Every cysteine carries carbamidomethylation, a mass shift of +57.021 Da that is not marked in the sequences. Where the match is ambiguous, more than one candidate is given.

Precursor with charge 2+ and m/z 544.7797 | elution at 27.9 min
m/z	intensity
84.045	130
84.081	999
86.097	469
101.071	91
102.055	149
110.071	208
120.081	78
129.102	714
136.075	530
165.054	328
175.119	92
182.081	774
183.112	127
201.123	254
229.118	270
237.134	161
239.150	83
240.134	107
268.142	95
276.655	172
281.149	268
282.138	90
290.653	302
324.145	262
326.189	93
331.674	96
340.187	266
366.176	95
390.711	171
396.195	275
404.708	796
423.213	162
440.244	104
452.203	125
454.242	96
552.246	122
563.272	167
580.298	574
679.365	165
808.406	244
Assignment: KQWHVEVY 0.99
Molecular formula: C52H73N13O13
Intensity explained: 75%
Bonds covered: 4 of 7
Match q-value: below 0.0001
Measured neutral mass: 1087.545 Da
Residues whose order the peaks leave open: K1-H4
Peak identities: 84.045 = immonium E-H2O, 84.081 = immonium K-NH3, 101.071 = immonium Q, 102.055 = immonium E, 110.071 = immonium H, 136.075 = immonium Y, 182.081 = y1, 201.123 = internal-VE-CO, 229.118 = internal-VE, 237.134 = internal-HV, 239.150 = b2-H2O, 240.134 = b2-NH3, 281.149 = y2, 282.138 = b4-NH3^2, 290.653 = b4^2, 324.145 = internal-WH, 331.674 = b5-NH3^2, 340.187 = b5^2, 366.176 = internal-HVE, 396.195 = b6-NH3^2, 404.708 = b6^2, 423.213 = internal-WHV, 452.203 = internal-QWH, 454.242 = b7^2, 563.272 = b4-NH3, 580.298 = b4, 679.365 = b5, 808.406 = b6

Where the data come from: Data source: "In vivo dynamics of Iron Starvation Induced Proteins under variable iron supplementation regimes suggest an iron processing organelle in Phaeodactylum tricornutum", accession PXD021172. Sample from Phaeodactylum tricornutum. The sample: material: cells. Protease for the digest: trypsin. MS/MS acquired on Q Exactive Plus.